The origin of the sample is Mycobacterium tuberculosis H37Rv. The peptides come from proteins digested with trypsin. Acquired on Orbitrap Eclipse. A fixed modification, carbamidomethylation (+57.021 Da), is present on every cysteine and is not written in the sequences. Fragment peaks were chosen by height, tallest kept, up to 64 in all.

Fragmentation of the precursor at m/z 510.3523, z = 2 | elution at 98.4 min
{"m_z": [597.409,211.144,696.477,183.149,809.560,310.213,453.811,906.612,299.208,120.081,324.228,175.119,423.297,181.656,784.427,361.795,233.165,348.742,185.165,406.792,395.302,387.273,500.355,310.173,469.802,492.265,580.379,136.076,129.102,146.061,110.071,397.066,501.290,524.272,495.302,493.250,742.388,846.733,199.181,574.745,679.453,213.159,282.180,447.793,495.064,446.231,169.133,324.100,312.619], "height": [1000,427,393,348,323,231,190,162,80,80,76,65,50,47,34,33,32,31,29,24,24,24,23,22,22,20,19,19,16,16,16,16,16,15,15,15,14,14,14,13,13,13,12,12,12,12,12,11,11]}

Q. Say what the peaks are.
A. 175.119 y1 | 387.273 y3 | 500.355 y4 | 597.409 y5 | 299.208 y5^2+ | 696.477 y6 | 348.742 y6^2+ | 809.560 y7 | 906.612 y8 | 453.811 y8^2+ | 211.144 b2 | 324.228 b3 | 423.297 b4 | 580.379 y5-17 | 679.453 y6-17 | 183.149 a2 | 395.302 a4 | 185.165 internal IV-28 | 213.159 internal IV | 310.213 internal PIV

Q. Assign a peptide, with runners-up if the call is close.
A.
  IPIVPIVIR, probability 0.99

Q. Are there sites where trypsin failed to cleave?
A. It has none.